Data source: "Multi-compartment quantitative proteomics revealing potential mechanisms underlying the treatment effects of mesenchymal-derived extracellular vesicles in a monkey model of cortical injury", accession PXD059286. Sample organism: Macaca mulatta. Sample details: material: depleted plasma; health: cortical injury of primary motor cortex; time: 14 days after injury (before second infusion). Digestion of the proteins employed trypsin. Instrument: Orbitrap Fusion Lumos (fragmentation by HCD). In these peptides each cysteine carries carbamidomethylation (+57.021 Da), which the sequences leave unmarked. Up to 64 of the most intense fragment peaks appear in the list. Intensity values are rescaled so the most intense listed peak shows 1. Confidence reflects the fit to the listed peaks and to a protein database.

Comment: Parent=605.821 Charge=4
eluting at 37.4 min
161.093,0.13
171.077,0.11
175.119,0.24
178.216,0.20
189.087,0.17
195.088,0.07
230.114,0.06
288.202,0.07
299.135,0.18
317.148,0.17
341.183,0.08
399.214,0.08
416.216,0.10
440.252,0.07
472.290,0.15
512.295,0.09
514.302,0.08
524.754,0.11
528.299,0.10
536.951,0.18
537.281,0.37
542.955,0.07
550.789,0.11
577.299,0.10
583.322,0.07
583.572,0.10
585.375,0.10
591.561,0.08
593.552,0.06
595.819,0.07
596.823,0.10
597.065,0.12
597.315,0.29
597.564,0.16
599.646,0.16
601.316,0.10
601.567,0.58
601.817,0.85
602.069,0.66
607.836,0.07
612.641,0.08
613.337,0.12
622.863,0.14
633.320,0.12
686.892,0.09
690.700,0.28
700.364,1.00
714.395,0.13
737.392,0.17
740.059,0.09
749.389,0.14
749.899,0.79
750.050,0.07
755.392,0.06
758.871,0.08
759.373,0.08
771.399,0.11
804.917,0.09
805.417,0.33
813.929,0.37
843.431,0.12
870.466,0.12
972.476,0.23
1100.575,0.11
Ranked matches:
1. GHRPFHCRQPGSVYRLPSLR | highly likely, 90%
Modifications: only the fixed ones; Calculated mass: 2419.2556 Da; Explained intensity: 34%; Backbone bonds with an ion: 9 of 19; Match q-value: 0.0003; Order taken from the database: G1-H2, P4-R8, P10-V13, Y14-R15, P17-S18
Fragment annotation: 175.119 y1+; 195.088 b2+; 288.202 y2+; 341.183 PGSV internal; 472.290 y4+; 524.754 b8++; 577.299 b5-H2O+; 585.375 y5+; 601.316 parent-H2O++++; 601.567 parent-NH3++++; 601.817 parent-NH3++++ isotope; 602.069 parent-NH3++++ 2nd isotope; 612.641 b15+++; 622.863 y11++; 686.892 y12++; 690.700 y17+++; 749.389 b19+++; 758.871 b13++; 759.373 b13++ isotope
Probably co-isolated: STQVGEIKEETTSHLR (3+), giving 189.087 b2+; 317.148 b3+; 416.216 b4+; 512.295 y4+; 714.395 y6+; 843.431 y7+; 972.476 y8+; 1100.575 y9+